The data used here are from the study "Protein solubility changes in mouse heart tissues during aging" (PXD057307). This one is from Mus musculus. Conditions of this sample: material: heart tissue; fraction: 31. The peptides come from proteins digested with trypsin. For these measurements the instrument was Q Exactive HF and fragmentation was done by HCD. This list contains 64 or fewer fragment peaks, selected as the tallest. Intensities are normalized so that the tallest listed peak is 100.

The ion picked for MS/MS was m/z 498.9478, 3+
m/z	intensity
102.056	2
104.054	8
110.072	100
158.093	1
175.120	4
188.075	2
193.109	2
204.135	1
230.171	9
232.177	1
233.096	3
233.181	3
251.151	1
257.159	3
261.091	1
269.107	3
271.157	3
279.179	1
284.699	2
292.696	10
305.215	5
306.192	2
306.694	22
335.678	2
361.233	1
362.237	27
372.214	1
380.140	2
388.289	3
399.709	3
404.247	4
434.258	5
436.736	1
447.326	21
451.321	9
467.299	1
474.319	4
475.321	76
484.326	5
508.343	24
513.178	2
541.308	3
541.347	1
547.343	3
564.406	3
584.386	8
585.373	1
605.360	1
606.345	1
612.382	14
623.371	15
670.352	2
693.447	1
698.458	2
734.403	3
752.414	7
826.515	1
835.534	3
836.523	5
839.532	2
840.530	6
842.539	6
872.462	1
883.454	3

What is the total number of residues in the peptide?
Peptide length = 8 residues.

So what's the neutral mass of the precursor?
1493.822 Da, calculated as (m/z − 1.00728) × 3.

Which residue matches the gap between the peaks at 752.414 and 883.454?
Between the peaks lies a gap of 131.040, matching methionine (M), for which the residue mass is 131.040.

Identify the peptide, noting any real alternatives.
  (tmtpro)-GLHMEDGK(tmtpro) (99%)

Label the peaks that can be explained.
{"110.072": "immonium H", "475.321": "b2", "362.237": "b1", "508.343": "y2", "306.694": "b3 2+", "447.326": "a2", "623.371": "y3", "612.382": "b3", "451.321": "y1", "104.054": "immonium M", "584.386": "a3", "752.414": "y4", "305.215": "whole tag", "233.096": "internal-ME-CO", "734.403": "y4-H2O", "883.454": "y5", "269.107": "internal-HM", "102.056": "immonium E", "513.178": "internal-HMED", "261.091": "internal-ME", "606.345": "y3-NH3", "372.214": "b4 2+", "436.736": "b5 2+", "605.360": "y3-H2O", "251.151": "internal-LH", "872.462": "b5"}

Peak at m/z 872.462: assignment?
The ion observed at m/z 872.462 is b5. It represents the first 5 residues (GLHME), charge 1+.

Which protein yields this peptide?
Large ribosomal subunit protein uL3-like (Rpl3l, E9PWZ3), residues 290 to 297.

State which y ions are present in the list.
y1, y2, y3, y4 and y5.

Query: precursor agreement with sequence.
The computed m/z is 498.9459; the error is therefore +3.9 ppm.